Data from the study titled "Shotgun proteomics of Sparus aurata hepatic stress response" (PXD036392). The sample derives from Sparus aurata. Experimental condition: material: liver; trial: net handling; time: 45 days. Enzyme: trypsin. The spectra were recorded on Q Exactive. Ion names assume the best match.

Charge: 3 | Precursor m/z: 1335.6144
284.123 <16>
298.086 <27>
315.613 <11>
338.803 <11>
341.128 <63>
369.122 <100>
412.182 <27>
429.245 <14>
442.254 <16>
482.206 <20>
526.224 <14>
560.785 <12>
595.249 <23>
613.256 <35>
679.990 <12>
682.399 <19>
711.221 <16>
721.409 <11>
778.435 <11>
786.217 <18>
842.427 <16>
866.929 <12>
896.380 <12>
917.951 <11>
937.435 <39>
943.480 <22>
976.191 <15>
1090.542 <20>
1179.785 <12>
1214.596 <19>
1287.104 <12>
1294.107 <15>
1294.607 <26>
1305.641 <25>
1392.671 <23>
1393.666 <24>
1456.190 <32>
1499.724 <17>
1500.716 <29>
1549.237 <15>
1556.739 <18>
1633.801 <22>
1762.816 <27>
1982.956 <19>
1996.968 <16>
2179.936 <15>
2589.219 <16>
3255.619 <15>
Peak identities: {"y4": 429.245, "y6": 682.399, "y7": 842.427, "y8": 943.480, "y9": 1090.542, "y12": 1305.641, "y13": 1392.671, "y15": 1633.801, "y18": 1996.968, "y23++": 1294.107, "y26++": 1456.190, "y27++": 1499.724, "y28++": 1556.739, "b3": 298.086, "b4": 369.122, "b5": 482.206, "a4": 341.128, "internal PEG": 284.123, "internal PEGQ": 412.182, "internal PEGQN": 526.224, "internal PEGQNS": 613.256, "y23++ iso1": 1294.607, "y13 iso1": 1393.666}
Matches:
- C[Pyro-carbamidomethyl]PGALPEGQNSPQVC[Carbamidomethyl]PYGLYAEQLSGSAFTC[Carbamidomethyl]PRPANK, 0.40
- another sequence or form, 0.60